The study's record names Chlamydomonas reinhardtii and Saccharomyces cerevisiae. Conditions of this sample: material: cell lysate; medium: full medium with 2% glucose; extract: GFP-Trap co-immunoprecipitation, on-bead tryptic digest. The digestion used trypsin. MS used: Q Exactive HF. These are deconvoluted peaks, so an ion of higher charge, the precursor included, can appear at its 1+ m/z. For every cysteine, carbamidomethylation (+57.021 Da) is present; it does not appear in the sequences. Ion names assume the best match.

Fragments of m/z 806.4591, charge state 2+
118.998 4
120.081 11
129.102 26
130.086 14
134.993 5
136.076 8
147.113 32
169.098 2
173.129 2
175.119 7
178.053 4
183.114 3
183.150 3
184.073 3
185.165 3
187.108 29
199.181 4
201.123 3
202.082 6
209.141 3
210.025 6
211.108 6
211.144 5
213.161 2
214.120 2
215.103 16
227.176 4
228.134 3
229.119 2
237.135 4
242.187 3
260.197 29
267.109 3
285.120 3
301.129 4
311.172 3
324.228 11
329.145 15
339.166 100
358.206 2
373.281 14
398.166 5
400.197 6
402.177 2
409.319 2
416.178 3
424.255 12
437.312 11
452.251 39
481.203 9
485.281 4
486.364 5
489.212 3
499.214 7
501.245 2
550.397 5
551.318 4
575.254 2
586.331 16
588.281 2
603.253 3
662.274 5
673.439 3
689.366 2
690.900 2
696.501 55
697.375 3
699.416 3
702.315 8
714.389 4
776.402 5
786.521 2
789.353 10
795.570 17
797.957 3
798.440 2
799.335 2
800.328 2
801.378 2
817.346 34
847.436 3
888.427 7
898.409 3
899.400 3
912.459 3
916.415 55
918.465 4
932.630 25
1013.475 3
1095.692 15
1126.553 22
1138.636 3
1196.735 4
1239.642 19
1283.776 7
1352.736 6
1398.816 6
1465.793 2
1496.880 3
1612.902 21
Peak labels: {"147.113": "y1 +K", "260.197": "y2 +L", "373.281": "y3 +L", "486.364": "y4 +L", "696.501": "y6 +PL", "795.570": "y7 +V", "932.630": "y8 +H", "1095.692": "y9 +Y", "1196.735": "y10 +T", "1283.776": "y11 +S", "699.416": "y12(2+) +N", "1496.880": "y13 +V", "215.103": "b2 +DV", "329.145": "b3 +N", "416.178": "b4 +S", "817.346": "b7 +TYH", "916.415": "b8 +V", "1013.475": "b9 +P", "1126.553": "b10 +L", "1239.642": "b11 +L", "1465.793": "b13 +LL", "129.102": "y1-H2O", "130.086": "y1-NH3", "242.187": "y2-H2O", "690.900": "y12-NH3(2+)", "398.166": "b4-H2O", "499.214": "b5-H2O", "662.274": "b6-H2O", "799.335": "b7-H2O", "800.328": "b7-NH3", "898.409": "b8-H2O", "187.108": "a2", "789.353": "a7", "888.427": "a8", "183.150": "internal-PL-CO", "184.073": "internal-NS-H2O", "199.181": "internal-LL-CO", "202.082": "internal-NS", "209.141": "internal-HV-CO", "211.144": "internal-PL", "214.120": "internal-VN", "227.176": "internal-LL", "237.135": "internal-HV", "301.129": "internal-YH", "324.228": "internal-PLL", "400.197": "internal-YHV", "402.177": "internal-TYH", "437.312": "internal-PLLL", "489.212": "internal-STYH", "501.245": "internal-TYHV", "550.397": "internal-PLLLL", "136.076": "immonium Y"}
Peptide candidates:
- DVNSTYHVPLLLLK (very high)
Formula: C75H122N18O21
Matched intensity: 62%
Bonds covered: 13 of 13
Protein: CTP synthase 2 (URA8, P38627)
Protein positions: 244-257
Order taken from the database: none